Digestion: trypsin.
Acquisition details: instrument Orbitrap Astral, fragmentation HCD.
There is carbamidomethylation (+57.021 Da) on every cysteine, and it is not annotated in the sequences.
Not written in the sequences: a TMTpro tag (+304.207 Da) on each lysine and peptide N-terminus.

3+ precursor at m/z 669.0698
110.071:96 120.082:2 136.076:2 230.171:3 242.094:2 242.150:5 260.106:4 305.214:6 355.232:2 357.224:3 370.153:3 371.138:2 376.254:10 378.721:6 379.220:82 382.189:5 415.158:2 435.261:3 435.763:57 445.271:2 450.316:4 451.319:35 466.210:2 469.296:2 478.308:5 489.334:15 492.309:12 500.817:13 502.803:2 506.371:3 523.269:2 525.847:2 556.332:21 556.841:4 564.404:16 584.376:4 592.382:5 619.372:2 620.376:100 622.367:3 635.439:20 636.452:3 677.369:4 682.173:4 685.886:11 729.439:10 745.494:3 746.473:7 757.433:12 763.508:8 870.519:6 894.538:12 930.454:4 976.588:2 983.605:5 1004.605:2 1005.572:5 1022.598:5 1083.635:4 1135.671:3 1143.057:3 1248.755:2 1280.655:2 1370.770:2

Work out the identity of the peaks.
| m/z | ion |
|---|---|
| 620.376 | b3 |
| 110.071 | immonium H |
| 379.220 | b4 2+ |
| 435.763 | b5 2+ |
| 451.319 | y1 |
| 556.332 | b7 2+ |
| 635.439 | y3 |
| 564.404 | y2 |
| 489.334 | b2 |
| 492.309 | b6 2+ |
| 757.433 | b4 |
| 894.538 | y5 |
| 685.886 | b9 2+ |
| 729.439 | a4 |
| 376.254 | b1 |
| 763.508 | y4 |
| 746.473 | y4-NH3 |
| 305.214 | cleaved tag |
| 870.519 | b5 |
| 1005.572 | y6-NH3 |
| 983.605 | b6 |
| 382.189 | internal IMH |
| 242.150 | internal LQ |
| 592.382 | a3 |
| 1022.598 | y6 |
| 677.369 | b9-NH3 2+ |
| 260.106 | internal QM |
| 745.494 | y4-H2O |
| 1135.671 | y7 |
| 1370.770 | b9 |
| 355.232 | internal LLQ |
| 1248.755 | y8 |

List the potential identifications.
AIMHLLQMQALK
Posterior probability: 99%

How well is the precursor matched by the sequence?
The calculated m/z is 669.0697, so the error is +0.1 ppm.

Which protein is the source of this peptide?
Focadhesin (FOCAD, Q5VW36), residues 104 to 115.

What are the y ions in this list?
y1, y2, y3, y4, y5, y6, y7 and y8.

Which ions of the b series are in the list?
b1, b2, b3, b4, b5, b6, b7 and b9.